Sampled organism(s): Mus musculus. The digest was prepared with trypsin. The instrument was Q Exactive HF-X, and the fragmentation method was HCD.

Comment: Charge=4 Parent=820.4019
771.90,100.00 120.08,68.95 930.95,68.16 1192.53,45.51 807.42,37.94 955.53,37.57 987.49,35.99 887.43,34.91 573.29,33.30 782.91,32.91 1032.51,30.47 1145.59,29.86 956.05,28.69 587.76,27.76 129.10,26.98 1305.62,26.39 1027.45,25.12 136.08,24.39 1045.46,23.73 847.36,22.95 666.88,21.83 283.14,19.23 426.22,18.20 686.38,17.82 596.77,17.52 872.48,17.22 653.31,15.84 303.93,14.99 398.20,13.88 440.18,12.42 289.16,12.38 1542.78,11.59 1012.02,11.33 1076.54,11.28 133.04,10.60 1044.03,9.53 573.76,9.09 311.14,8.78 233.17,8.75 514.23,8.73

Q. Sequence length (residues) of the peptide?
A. The peptide is 29 residues long.

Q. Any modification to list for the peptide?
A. The answer is yes: deamidation on N3, carbamidomethylation on C7, carbamidomethylation on C15 and carbamidomethylation on C22.

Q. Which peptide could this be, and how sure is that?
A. KAN[+0.9840]GSLC[+57.0215]DPTFILSC[+57.0215]APSNVIC[+57.0215]SVIFHNR - highly likely, 90%

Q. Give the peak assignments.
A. 289.16 = y2, 426.22 = y3, 573.29 = y4, 686.38 = y5, 872.48 = y7, 1032.51 = y8, 1145.59 = y9, 1542.78 = y13, 771.90 = y13++, 807.42 = y14++, 887.43 = y15++, 930.95 = y16++, 987.49 = y17++, 1044.03 = y18++, 847.36 = b8, 1045.46 = b10, 1192.53 = b11, 596.77 = b11++, 1305.62 = b12, 653.31 = b12++, 1027.45 = b10-H2O, 514.23 = b10-H2O++, 587.76 = b11-H2O++, 398.20 = PSNV internal, 120.08 = F immonium, 133.04 = C(cam) immonium

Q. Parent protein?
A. Cytochrome P450 2C55 (Cyp2c55, Q9D816), residues 158 to 186.

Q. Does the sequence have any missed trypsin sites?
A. Yes, 1: after K1.

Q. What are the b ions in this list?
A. b8, b10, b11 and b12.

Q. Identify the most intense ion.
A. Identity of m/z 771.90: y13++ - the last 13 residues (PSNVICSVIFHNR), charge 2+.